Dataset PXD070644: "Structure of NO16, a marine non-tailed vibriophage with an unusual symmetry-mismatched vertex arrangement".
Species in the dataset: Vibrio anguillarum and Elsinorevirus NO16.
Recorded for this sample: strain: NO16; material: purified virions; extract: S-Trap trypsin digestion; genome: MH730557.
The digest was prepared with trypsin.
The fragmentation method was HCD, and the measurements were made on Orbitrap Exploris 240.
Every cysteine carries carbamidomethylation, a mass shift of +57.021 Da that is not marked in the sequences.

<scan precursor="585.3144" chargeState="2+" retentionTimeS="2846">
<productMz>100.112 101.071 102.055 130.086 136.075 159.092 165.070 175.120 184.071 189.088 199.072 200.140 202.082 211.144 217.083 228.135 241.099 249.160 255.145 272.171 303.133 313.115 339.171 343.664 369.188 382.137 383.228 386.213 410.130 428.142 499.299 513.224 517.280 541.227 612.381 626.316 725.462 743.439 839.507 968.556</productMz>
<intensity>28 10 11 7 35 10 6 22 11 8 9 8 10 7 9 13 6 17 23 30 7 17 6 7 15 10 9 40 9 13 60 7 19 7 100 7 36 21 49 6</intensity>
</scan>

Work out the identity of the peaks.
{"102.055": "Imm-E", "175.120": "y1", "184.071": "b3-H2O", "189.088": "internal SE-CO", "199.072": "internal SE-H2O", "200.140": "internal NL-CO", "202.082": "b3", "217.083": "internal SE", "228.135": "internal NL", "255.145": "y2-NH3", "272.171": "y2", "313.115": "b4-H2O", "369.188": "y3-NH3", "386.213": "y3", "428.142": "b5-NH3", "499.299": "y4", "541.227": "b6-NH3", "612.381": "y5", "725.462": "y6", "839.507": "y7", "968.556": "y8"}

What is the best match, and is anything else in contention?
GGSENLLINPR
ID confidence: high, 99%